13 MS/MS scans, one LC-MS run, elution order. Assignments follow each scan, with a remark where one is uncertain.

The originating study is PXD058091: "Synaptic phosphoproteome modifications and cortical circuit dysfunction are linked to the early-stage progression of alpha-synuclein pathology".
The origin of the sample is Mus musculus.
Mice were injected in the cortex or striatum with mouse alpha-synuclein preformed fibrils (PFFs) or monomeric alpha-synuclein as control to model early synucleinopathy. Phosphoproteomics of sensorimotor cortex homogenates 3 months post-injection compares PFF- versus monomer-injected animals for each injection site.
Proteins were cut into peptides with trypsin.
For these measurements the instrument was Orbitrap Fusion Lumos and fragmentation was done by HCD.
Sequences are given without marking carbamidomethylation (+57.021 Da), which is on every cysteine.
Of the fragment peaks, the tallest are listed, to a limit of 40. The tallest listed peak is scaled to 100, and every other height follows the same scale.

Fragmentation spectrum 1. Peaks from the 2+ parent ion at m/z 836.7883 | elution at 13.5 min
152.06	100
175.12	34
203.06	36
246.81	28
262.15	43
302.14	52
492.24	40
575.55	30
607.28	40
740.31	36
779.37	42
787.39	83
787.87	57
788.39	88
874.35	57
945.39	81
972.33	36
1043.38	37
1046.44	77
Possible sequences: {"SDVETAT(ph)DS(ph)DTESR": "95%"}
Peaks accounted for: 175.12 y1, 203.06 b2, 262.15 y2, 302.14 b3, 492.24 y4, 607.28 y5, 972.33 y8-H3PO4, 1043.38 y9-H3PO4

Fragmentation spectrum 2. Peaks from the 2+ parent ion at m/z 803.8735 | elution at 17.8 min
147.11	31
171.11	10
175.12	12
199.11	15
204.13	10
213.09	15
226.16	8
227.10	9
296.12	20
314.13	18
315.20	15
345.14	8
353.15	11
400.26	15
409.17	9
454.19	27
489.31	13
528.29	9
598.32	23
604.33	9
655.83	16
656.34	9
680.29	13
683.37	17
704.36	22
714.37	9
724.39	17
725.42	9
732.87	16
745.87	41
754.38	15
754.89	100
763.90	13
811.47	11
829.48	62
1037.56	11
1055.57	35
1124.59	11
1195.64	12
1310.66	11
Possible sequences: {"TPDAS(ph)PEPKDQTLK": "99%"}
Peaks accounted for: 147.11 y1, 171.11 a2, 199.11 b2, 213.09 int(PD), 226.16 int(PK), 227.10 int(PE), 296.12 b3-H2O, 314.13 b3, 345.14 int(DQT), 454.19 b5-H3PO4, 489.31 y4, 528.29 y9^2, 598.32 y11-H3PO4^2, 604.33 y5, 655.83 y12-H3PO4^2, 680.29 b7-H3PO4, 683.37 int(PKDQTL), 704.36 y13-H3PO4^2, 754.89 precursor-H3PO4^2, 811.47 y7-H2O, 829.48 y7, 1037.56 y9-H2O, 1055.57 y9, 1124.59 y10-H3PO4, 1195.64 y11-H3PO4, 1310.66 y12-H3PO4

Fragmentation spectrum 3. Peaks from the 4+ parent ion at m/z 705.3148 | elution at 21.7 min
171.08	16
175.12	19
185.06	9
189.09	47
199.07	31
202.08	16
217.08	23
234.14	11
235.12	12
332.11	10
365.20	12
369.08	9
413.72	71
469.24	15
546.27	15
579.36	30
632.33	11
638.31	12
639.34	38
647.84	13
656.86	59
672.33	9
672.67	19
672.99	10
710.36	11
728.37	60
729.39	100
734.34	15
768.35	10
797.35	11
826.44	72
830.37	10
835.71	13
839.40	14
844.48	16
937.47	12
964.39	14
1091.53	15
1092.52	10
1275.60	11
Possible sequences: {"SNS(ph)PENRVPTQQSEDDQPPEEAKR": "90%"}
Peaks accounted for: 175.12 y1, 185.06 b2-NH3, 202.08 b2, 332.11 int(SED), 365.20 y6^2, 369.08 b3, 413.72 y7^2, 469.24 y8-NH3^2, 632.33 y5, 729.39 y6, 826.44 y7, 937.47 y8-NH3, 964.39 b8

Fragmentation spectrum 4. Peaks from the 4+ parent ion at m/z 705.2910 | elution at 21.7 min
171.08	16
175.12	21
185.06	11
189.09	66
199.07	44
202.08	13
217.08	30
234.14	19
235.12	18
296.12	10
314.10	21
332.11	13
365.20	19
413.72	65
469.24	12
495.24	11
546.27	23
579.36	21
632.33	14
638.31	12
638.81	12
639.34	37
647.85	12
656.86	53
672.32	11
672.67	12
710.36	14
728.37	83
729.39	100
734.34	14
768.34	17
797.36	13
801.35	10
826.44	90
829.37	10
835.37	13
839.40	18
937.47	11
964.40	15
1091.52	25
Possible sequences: {"DTDSTGS(ph)PDRDGMQPSPHEPPYHSK": "70%", "DTDSTGSPDRDGMQPS(ph)PHEPPYHSK": "5%", "DTDS(ph)TGSPDRDGMQPSPHEPPYHSK": "5%", "DTDST(ph)GSPDRDGMQPSPHEPPYHSK": "5%"}
The site of the modification is ambiguous.
Peaks accounted for, taking the likeliest candidate: 189.09 a2, 199.07 b2-H2O, 217.08 b2, 234.14 y2, 314.10 b3-H2O, 332.11 b3, 495.24 int(PPYH), 546.27 y9^2, 638.31 y11^2, 638.81 y11^2 isotope, 710.36 y6-H2O, 728.37 y6, 839.40 y7-H2O, 1091.52 y9

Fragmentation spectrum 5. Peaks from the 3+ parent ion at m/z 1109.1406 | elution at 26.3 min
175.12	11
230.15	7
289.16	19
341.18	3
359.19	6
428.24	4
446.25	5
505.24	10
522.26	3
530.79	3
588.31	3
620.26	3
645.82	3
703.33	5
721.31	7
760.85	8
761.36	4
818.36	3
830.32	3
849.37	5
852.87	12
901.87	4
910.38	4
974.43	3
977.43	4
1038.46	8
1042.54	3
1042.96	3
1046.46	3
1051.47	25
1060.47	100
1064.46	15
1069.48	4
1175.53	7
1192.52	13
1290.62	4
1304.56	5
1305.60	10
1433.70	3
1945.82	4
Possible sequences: {"TKEYVS(ph)NDATQSDDEEKLQSQQTDTDGGR": "45%", "TKEYVSNDATQS(ph)DDEEKLQSQQTDTDGGR": "35%", "TKEYVSNDAT(ph)QSDDEEKLQSQQTDTDGGR": "15%"}
The site of the modification is ambiguous.
Peaks accounted for, taking the likeliest candidate: 175.12 y1, 230.15 b2, 289.16 y3, 341.18 b3-H2O, 359.19 b3, 505.24 y5, 522.26 b4, 620.26 y6, 721.31 y7, 849.37 y8, 977.43 y9, 1064.46 y10, 1192.52 y11, 1305.60 y12, 1433.70 y13

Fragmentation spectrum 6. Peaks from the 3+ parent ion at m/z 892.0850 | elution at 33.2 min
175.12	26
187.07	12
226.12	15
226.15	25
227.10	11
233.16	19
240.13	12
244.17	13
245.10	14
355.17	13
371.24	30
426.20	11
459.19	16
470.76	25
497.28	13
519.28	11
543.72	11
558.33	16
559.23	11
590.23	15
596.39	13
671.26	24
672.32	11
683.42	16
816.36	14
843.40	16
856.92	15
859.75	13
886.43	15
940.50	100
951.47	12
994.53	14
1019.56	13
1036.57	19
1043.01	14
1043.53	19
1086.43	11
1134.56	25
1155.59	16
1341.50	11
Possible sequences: {"EGASLLSHS(ph)PGTSSQSQPCSPKPVR": "40%", "EGAS(ph)LLSHSPGTSSQSQPCSPKPVR": "25%", "EGASLLS(ph)HSPGTSSQSQPCSPKPVR": "20%"}
The site of the modification is ambiguous.
Peaks accounted for, taking the likeliest candidate: 175.12 y1, 187.07 b2, 371.24 y3, 470.76 y8^2, 596.39 y5, 683.42 y6, 856.92 y16^2, 940.50 y8, 1155.59 y10

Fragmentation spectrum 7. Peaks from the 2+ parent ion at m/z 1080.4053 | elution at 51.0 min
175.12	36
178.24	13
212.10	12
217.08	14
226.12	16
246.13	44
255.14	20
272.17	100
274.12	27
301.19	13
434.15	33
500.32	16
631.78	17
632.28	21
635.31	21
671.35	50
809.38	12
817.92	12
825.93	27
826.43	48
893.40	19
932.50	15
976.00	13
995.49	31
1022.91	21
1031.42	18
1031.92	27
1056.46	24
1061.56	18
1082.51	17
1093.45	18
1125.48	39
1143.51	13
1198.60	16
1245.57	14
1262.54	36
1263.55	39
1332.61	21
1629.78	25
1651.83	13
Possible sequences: {"ESYSDSMHS(ph)YEEFSEPR": "99%"}
Peaks accounted for: 175.12 y1, 217.08 b2, 255.14 y2-NH3, 272.17 y2, 631.78 y10-H3PO4^2, 632.28 y10-H3PO4^2 isotope, 635.31 y5, 893.40 y7, 1056.46 y8, 1125.48 y9-H3PO4, 1262.54 y10-H3PO4, 1263.55 y10-H3PO4 isotope

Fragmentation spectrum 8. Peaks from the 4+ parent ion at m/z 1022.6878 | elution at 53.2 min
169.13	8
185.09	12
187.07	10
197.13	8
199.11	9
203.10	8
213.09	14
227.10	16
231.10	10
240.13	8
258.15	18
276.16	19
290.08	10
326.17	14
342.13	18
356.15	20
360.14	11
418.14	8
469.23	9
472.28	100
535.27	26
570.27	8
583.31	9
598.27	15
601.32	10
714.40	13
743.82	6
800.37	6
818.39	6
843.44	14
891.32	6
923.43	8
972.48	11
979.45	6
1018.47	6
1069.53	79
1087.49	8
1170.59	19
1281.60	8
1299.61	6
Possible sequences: {"ETEVSKGSAES(ph)PDEGITTTEGEGECEQTPEELEPVEK": "70%", "ETEVSKGSAESPDEGIT(ph)TTEGEGECEQTPEELEPVEK": "5%", "ETEVSKGSAESPDEGITT(ph)TEGEGECEQTPEELEPVEK": "5%", "ETEVSKGSAESPDEGITTT(ph)EGEGECEQTPEELEPVEK": "5%"}
The site of the modification is ambiguous.
Peaks accounted for, taking the likeliest candidate: 169.13 int(PV-CO), 187.07 int(EG), 197.13 int(PV), 199.11 int(TP), 203.10 a2, 213.09 b2-H2O, 227.10 int(PE), 231.10 b2, 258.15 y2-H2O, 276.16 y2, 290.08 int(EC), 326.17 int(EPV), 342.13 b3-H2O, 356.15 int(PEE), 360.14 b3, 418.14 int(CEQ), 469.23 int(PEEL), 472.28 y4, 535.27 y9^2, 583.31 y5-H2O, 598.27 int(PEELE), 601.32 y5, 714.40 y6, 800.37 b8-H2O, 818.39 b8, 843.44 y7, 972.48 y8, 1018.47 b10, 1069.53 y9, 1087.49 b11-H3PO4, 1170.59 y10

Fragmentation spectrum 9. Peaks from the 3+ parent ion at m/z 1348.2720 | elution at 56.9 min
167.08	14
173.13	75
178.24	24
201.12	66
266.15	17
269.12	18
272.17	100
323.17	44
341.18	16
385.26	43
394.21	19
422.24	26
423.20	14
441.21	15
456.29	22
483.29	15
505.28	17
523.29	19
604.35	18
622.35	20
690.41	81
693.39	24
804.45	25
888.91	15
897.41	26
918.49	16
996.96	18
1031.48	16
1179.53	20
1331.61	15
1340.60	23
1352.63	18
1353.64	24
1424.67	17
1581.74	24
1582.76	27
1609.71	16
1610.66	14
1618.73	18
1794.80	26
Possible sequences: {"TVVGPSVAPGNTAPS(ph)PSSPTS(ph)PTPDGTASSEMNNPHAIPR": "15%", "TVVGPSVAPGNTAPS(ph)PSS(ph)PTSPTPDGTASSEMNNPHAIPR": "10%", "TVVGPSVAPGNTAPSPSS(ph)PTS(ph)PTPDGTASSEMNNPHAIPR": "10%", "TVVGPS(ph)VAPGNTAPSPSSPTS(ph)PTPDGTASSEMNNPHAIPR": "10%"}
The site of the modification is ambiguous.
Peaks accounted for, taking the likeliest candidate: 173.13 a2, 201.12 b2, 269.12 int(PGN), 272.17 y2, 341.18 int(VGPS), 385.26 y3, 441.21 int(PGNTA), 456.29 y4, 523.29 b6-H2O, 622.35 b7-H2O, 690.41 y6, 693.39 b8-H2O, 804.45 y7, 888.91 y17-NH3^2, 897.41 y17^2, 918.49 y8, 1352.63 y12, 1353.64 y12 isotope, 1581.74 y15, 1794.80 y36-H3PO4^2

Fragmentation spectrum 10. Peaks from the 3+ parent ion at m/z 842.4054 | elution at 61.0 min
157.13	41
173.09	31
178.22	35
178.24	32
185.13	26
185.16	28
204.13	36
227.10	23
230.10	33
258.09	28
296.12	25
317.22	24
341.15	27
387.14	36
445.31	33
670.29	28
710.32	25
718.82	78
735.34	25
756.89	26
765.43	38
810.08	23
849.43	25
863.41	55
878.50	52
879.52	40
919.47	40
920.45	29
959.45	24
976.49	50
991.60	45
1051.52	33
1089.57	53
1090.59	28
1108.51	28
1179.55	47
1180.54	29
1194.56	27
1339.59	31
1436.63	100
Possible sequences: {"ALGS(ph)PTKQLLPCEMACNEKLGK": "85%", "ALGSPT(ph)KQLLPCEMACNEKLGK": "10%"}
The site of the modification is ambiguous.
Peaks accounted for, taking the likeliest candidate: 157.13 a2, 185.13 b2, 204.13 y2, 230.10 int(PC-CO), 258.09 int(PC), 317.22 y3, 387.14 int(PCE), 445.31 y4, 670.29 y11^2, 710.32 y12-NH3^2, 718.82 y12^2, 735.34 b7, 765.43 b8-H3PO4, 863.41 b8, 878.50 b9-H3PO4, 919.47 y8, 959.45 b9-NH3, 976.49 b9, 991.60 b10-H3PO4, 1089.57 b10, 1179.55 y10, 1339.59 y11, 1436.63 y12

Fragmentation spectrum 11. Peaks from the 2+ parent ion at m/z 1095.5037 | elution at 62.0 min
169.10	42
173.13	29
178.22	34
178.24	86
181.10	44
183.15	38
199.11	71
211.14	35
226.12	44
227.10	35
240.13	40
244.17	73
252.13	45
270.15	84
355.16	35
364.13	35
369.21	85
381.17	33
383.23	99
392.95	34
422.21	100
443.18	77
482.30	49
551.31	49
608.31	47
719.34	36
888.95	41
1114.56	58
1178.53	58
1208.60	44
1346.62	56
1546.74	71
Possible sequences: {"LPTAVSLYS(ph)PTDEQSVM(ox)QK": "40%", "LPTAVS(ph)LYSPTDEQSVM(ox)QK": "40%", "LPTAVSLY(ph)SPTDEQSVM(ox)QK": "5%"}
The site of the modification is ambiguous.
Peaks accounted for, taking the likeliest candidate: 183.15 a2, 211.14 b2, 252.13 int(PTA-H2O), 270.15 int(PTA), 369.21 int(PTAV), 383.23 b4, 422.21 y3, 443.18 int(PTDE), 482.30 b5, 551.31 b6-H2O, 608.31 y5, 719.34 y6-NH3, 1178.53 y10

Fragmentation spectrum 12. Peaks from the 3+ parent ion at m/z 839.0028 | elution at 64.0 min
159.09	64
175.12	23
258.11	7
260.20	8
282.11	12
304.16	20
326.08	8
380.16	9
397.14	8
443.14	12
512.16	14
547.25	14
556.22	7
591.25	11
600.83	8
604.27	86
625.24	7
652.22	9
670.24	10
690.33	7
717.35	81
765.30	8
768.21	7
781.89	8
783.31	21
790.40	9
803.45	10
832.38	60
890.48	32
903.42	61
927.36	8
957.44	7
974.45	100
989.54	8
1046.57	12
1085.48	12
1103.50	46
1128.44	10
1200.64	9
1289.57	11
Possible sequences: {"SAS(ph)PDDDLGSSNWEAADLGNEER": "75%", "S(ph)ASPDDDLGSSNWEAADLGNEER": "20%"}
The site of the modification is ambiguous.
Peaks accounted for, taking the likeliest candidate: 159.09 imm W, 175.12 y1, 258.11 int(AAD), 304.16 y2, 326.08 b3, 443.14 int(PDDD), 547.25 y4, 556.22 int(PDDDL), 604.27 y5, 670.24 b7-H3PO4, 717.35 y6, 768.21 b7, 783.31 b8-H3PO4, 832.38 y7, 903.42 y8, 927.36 b10-H3PO4, 957.44 y9-NH3, 974.45 y9, 1085.48 y10-H2O, 1103.50 y10, 1128.44 b12-H3PO4, 1289.57 y11

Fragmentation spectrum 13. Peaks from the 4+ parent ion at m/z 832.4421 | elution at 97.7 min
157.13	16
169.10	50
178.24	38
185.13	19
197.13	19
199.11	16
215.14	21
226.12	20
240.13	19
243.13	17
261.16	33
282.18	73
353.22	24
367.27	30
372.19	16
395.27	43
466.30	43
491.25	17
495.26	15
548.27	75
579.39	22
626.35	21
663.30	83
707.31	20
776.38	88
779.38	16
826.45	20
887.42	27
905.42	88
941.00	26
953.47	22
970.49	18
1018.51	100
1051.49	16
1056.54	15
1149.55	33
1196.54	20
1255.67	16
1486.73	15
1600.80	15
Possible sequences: {"IAPALISSGISVVEQEKLDNLMLELDGTENK": "90%"}
Peaks accounted for: 157.13 a2, 169.10 int(AP), 185.13 b2, 215.14 int(LE-CO), 240.13 int(APA), 243.13 int(LE), 261.16 y2, 282.18 b3, 353.22 b4, 372.19 y3-H2O, 395.27 int(PALI), 466.30 b5, 491.25 y4, 548.27 y5, 579.39 b6, 663.30 y6, 776.38 y7, 887.42 y8-H2O, 905.42 y8, 1018.51 y9, 1051.49 y18-NH3^2, 1149.55 y10